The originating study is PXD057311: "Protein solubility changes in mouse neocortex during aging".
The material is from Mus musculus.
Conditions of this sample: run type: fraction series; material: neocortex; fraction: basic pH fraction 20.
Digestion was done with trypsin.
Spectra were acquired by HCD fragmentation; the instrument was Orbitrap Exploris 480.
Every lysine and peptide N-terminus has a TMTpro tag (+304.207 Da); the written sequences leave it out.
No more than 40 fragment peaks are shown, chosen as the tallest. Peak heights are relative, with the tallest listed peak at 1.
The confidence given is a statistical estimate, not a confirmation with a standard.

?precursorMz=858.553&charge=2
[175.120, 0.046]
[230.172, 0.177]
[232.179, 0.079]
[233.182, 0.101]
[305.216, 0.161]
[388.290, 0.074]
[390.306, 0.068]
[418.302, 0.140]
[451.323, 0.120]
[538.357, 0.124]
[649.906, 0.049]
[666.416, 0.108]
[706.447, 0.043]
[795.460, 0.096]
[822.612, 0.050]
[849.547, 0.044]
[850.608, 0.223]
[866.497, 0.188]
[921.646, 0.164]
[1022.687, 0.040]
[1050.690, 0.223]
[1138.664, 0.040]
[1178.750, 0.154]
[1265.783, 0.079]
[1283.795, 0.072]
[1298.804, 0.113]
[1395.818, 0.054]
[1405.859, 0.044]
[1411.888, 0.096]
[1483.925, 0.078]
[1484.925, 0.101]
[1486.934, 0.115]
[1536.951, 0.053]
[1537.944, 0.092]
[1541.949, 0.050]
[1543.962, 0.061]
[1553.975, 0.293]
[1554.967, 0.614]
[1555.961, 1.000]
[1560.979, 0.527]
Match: LKAEQSK
Conf.: almost certain, 99%
Chemical formula: C58[13C]21H137N13[15N]6O21
Calculated mass: 1715.0763 Da
Cleavages seen: 6 of 6
Source protein: Spectrin beta chain (Sptbn4, Q8VIE5)
Residues whose order the peaks leave open: none
Ion assignments:
[175.120, 0.046] unknown
[230.172, 0.177] unknown
[232.179, 0.079] unknown
[233.182, 0.101] unknown
[305.216, 0.161] whole tag
[388.290, 0.074] unknown
[390.306, 0.068] a1
[418.302, 0.140] b1
[451.323, 0.120] y1
[538.357, 0.124] y2
[649.906, 0.049] y6++
[666.416, 0.108] y3
[706.447, 0.043] unknown
[795.460, 0.096] y4
[822.612, 0.050] a2
[849.547, 0.044] p-H2O++
[850.608, 0.223] b2
[866.497, 0.188] y5
[921.646, 0.164] b3
[1022.687, 0.040] unknown
[1050.690, 0.223] b4
[1138.664, 0.040] unknown
[1178.750, 0.154] b5
[1265.783, 0.079] b6
[1283.795, 0.072] unknown
[1298.804, 0.113] y6
[1395.818, 0.054] unknown
[1405.859, 0.044] unknown
[1411.888, 0.096] unknown
[1483.925, 0.078] unknown
[1484.925, 0.101] unknown
[1486.934, 0.115] unknown
[1536.951, 0.053] unknown
[1537.944, 0.092] unknown
[1541.949, 0.050] unknown
[1543.962, 0.061] unknown
[1553.975, 0.293] unknown
[1554.967, 0.614] unknown
[1555.961, 1.000] unknown
[1560.979, 0.527] unknown